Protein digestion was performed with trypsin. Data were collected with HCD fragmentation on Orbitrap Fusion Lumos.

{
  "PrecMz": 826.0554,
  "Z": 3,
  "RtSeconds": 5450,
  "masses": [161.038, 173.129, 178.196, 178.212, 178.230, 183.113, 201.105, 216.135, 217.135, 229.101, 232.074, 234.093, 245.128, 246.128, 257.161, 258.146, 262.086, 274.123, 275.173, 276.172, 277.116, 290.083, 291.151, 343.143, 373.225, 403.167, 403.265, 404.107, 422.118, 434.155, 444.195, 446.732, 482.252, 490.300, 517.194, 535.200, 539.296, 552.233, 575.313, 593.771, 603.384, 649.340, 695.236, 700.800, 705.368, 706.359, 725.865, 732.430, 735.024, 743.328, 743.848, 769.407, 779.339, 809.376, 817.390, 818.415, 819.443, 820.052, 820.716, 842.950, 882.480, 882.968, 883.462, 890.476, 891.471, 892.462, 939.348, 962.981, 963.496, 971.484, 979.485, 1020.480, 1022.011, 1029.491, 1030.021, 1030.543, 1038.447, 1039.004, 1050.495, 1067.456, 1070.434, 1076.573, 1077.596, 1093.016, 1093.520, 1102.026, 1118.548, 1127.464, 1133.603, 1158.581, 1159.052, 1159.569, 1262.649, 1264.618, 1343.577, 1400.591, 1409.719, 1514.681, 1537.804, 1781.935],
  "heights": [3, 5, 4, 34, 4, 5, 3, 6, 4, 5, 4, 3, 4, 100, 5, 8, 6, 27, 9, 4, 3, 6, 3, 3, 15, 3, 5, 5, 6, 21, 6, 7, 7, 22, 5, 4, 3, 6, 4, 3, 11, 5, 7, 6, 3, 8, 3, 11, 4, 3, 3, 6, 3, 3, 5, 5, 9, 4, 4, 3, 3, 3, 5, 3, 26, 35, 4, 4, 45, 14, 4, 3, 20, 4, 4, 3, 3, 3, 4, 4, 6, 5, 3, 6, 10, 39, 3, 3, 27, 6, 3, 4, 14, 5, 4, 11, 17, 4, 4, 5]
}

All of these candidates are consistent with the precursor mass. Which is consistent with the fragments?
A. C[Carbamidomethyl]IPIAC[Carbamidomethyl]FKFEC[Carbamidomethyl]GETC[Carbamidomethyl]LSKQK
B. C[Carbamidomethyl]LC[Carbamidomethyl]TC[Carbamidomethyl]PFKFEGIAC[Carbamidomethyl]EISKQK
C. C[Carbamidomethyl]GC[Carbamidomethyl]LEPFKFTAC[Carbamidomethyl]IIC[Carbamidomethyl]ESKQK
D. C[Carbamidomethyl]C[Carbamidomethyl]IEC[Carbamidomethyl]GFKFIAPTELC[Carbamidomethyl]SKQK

B (C[Carbamidomethyl]LC[Carbamidomethyl]TC[Carbamidomethyl]PFKFEGIAC[Carbamidomethyl]EISKQK).

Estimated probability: 0.99
Peak labels:
275.173 y2
403.265 y3
490.300 y4
603.384 y5
732.430 y6
892.462 y7
446.732 y7^2
963.496 y8
482.252 y8^2
1076.573 y9
1133.603 y10
1262.649 y11
1409.719 y12
705.368 y12^2
1537.804 y13
769.407 y13^2
842.950 y14^2
1781.935 y15
891.471 y15^2
971.484 y16^2
1022.011 y17^2
1102.026 y18^2
735.024 y18^3
1158.581 y19^2
274.123 b2
434.155 b3
535.200 b4
695.236 b5
939.348 b7
1067.456 b8
1343.577 b10
1400.591 b11
700.800 b11^2
257.161 y2-H2O
258.146 y2-NH3
882.968 y15-NH3^2
962.981 y16-NH3^2
1093.016 y18-H2O^2
1093.520 y18-NH3^2
517.194 b4-H2O
246.128 a2
820.052 p-H2O^3
216.135 SK internal
217.135 PF-CO internal
232.074 AC[Carbamidomethyl] internal
234.093 C[Carbamidomethyl]T-CO internal
245.128 PF internal
262.086 C[Carbamidomethyl]T internal
276.172 FK internal
290.083 C[Carbamidomethyl]E internal
373.225 PFK internal
403.167 C[Carbamidomethyl]EI internal
404.107 C[Carbamidomethyl]TC[Carbamidomethyl]-H2O internal
422.118 C[Carbamidomethyl]TC[Carbamidomethyl] internal
649.340 PFKFE internal
706.359 PFKFEG internal
883.462 y15-NH3^2+i